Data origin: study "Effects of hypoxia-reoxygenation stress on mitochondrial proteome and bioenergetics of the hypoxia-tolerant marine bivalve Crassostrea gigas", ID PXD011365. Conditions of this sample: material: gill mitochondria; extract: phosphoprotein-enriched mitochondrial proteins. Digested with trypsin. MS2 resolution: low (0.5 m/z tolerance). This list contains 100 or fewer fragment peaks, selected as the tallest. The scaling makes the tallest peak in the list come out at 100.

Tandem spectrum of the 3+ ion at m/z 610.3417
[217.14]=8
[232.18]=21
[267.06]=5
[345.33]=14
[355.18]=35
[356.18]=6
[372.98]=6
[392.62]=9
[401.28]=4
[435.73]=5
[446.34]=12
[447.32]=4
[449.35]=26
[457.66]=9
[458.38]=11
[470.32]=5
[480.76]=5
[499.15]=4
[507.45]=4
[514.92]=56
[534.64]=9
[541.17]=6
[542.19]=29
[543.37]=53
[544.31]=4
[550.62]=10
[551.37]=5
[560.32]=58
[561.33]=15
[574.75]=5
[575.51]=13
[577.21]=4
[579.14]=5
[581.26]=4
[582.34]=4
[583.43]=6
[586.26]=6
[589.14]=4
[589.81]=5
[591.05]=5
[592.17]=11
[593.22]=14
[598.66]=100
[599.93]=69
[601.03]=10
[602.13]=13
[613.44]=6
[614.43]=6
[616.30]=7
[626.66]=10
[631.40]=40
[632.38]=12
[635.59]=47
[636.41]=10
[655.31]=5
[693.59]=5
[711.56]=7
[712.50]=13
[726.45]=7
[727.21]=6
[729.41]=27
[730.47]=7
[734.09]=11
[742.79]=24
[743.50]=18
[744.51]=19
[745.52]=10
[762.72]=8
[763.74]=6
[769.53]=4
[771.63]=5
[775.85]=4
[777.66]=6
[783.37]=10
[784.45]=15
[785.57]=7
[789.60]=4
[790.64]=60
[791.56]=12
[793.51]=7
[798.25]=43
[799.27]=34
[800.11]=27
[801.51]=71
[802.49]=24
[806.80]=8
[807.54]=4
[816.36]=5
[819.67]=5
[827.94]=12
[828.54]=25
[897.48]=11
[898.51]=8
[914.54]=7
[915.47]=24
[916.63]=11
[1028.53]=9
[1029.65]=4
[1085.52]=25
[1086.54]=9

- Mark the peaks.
  y2 +GR	232.18
y3 +I	345.33
y4 +T	446.34
y5 +N	560.32
y6 +A	631.40
y7 +I	744.51
y8 +G	801.51
y8^2	401.28
y9 +I	914.54
y10^2 +V	507.45
y15^2	771.63
b2 +TD	217.14
b6	616.30
b7 +I	729.41
b8 +S	816.36
b9 +V	915.47
b10 +I	1028.53
b10^2	514.92
b11 +G	1085.52
b11^2	543.37
b12^2 +I	599.93
b13^2 +A	635.59
b15^2 +NT	742.79
b17^2 +IG	827.94
y6-18	613.44
y7-18	726.45
y8-17	784.45
b15-18^2	734.09
b16-18^2	790.64
b9-18 or y9-17	897.48
y4 isotope	447.32
y5 isotope	561.33
y6 isotope	632.38
b7 isotope	730.47
y7 isotope	745.52
y8-17 isotope	785.57
y8 isotope	802.49
b9 isotope	916.63
b10 isotope	1029.65
b11 isotope	1086.54

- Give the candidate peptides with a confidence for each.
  {"TDATNLISVIGIANTIGR": "99%"}

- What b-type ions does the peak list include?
  b2, b6, b7, b8, b9, b10, b11, b12, b13, b15 and b17.

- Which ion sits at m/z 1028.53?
  The identity of the m/z 1028.53 peak is b10: the first 10 residues (TDATNLISVI), charge 1+.